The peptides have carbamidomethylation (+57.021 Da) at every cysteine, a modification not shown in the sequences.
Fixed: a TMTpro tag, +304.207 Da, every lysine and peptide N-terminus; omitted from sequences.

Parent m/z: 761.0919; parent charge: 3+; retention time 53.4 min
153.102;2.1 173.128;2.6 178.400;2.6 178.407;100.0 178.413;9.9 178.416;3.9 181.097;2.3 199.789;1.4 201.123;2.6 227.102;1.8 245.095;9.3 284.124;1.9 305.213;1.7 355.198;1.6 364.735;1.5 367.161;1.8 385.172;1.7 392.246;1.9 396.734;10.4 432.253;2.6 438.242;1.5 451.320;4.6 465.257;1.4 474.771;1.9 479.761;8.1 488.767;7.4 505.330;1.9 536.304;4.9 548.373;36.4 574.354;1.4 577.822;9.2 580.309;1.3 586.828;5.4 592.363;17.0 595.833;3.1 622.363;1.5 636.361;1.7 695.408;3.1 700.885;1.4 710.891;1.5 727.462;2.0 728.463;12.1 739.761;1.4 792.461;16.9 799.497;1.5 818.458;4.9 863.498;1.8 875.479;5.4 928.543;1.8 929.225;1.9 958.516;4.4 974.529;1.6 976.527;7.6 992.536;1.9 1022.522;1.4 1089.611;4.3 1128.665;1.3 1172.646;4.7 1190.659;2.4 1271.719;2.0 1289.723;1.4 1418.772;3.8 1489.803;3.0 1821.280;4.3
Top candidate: SLSPEGTLTVEAPM(+15.99)PK (99%)
Mods: oxidation on M14 | Molecular formula: C88[13C]14H171N19[15N]4O32S | Calculated mass: 2280.2532 Da | Precursor error: +0.3 ppm | Intensity explained: 46% | Bond coverage: 14 of 15 | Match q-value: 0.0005 | Organism: Homo sapiens | Neutral mass: 2280.254 Da | Specificity: one end was not made by the enzyme
Identified fragments: 548.373 y(2); 592.363 b(3); 792.461 y(4); 728.463 y(4)-CH4SO; 396.734 y(4)^2+; 976.527 b(7); 875.479 b(6); 818.458 b(5); 1172.646 b(9)-H2O; 451.320 y(1); 958.516 b(7)-H2O; 1089.611 b(8); 1418.772 b(11); 695.408 y(3); 1489.803 b(12); 432.253 y(5)^2+; 1190.659 b(9); 1271.719 b(10)-H2O; 505.330 b(2); 392.246 b(1); 284.124 internal PEG; 992.536 y(6); 863.498 y(5); 928.543 y(6)-CH4SO; 305.213 tag ion; 385.172 internal PEGT; 974.529 y(6)-H2O; 799.497 y(5)-CH4SO; 364.735 y(4)-CH4SO^2+; 739.761 p-CH4SO^3+; 1289.723 b(10); 574.354 b(3)-H2O; 1128.665 y(8)-CH4SO

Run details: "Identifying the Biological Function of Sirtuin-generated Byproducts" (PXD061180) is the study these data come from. The sample was sourced from Homo sapiens. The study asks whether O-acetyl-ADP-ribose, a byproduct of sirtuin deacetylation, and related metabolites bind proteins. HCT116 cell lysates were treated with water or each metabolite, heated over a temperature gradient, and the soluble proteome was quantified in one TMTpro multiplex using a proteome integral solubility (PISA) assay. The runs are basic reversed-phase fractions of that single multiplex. The protein sample was treated with trypsin for digestion. Note that the data were acquired on Orbitrap Fusion Lumos with HCD fragmentation.